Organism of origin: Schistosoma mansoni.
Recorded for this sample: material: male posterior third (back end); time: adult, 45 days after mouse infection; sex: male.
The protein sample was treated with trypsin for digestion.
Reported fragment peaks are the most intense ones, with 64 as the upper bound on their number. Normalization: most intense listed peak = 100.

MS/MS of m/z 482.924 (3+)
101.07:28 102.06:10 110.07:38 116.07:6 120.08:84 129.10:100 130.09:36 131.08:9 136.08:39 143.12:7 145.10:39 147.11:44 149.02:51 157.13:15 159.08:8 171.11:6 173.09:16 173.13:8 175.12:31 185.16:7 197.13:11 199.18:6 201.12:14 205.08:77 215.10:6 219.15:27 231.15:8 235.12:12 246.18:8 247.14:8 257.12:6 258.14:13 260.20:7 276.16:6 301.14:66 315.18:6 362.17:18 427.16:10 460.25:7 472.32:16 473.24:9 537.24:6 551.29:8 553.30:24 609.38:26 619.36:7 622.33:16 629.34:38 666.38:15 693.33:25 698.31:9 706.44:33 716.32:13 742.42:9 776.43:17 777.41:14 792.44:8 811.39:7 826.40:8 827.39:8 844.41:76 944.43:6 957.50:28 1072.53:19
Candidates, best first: {"KFVDLPARDEEK": "probable"}
Cleavages seen: 4 of 11 | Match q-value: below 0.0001 | Neutral mass: 1445.750 Da
Annotation:
E immonium 102.06
F immonium 120.08
y1-H2O 129.10
y1-NH3 130.09
y1 147.11
y2-H2O 258.14
internal FVD 362.17
b4-NH3 473.24
internal PARDEE 698.31
y7-H2O 826.40
y7-NH3 827.39
y7 844.41
y8 957.50
y9 1072.53